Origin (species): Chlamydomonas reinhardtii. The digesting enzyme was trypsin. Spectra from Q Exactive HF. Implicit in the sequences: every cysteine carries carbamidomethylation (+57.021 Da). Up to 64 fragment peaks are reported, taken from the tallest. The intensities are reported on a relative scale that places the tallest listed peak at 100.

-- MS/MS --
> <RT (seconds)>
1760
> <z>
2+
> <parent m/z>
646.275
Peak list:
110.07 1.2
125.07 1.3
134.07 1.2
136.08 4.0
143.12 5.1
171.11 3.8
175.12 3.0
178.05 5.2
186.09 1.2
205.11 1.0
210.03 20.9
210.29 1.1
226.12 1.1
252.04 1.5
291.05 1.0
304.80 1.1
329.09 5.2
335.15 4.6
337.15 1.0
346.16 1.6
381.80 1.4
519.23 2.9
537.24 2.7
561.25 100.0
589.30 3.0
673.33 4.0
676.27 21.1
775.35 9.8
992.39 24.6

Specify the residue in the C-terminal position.
That is arginine (R).

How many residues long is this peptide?
11 residues.

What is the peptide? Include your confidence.
AVEGCVDPECR (confidence 99%)

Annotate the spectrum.
a2	143.12
b2	171.11
y1	175.12
y2	335.15
y4	561.25
y5	676.27
y6	775.35
y8	992.39

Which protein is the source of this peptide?
Acyl-coenzyme A oxidase (CHLRE_05g232002v5, A0A2K3DRX6), residues 589 to 599.

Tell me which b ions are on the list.
b2.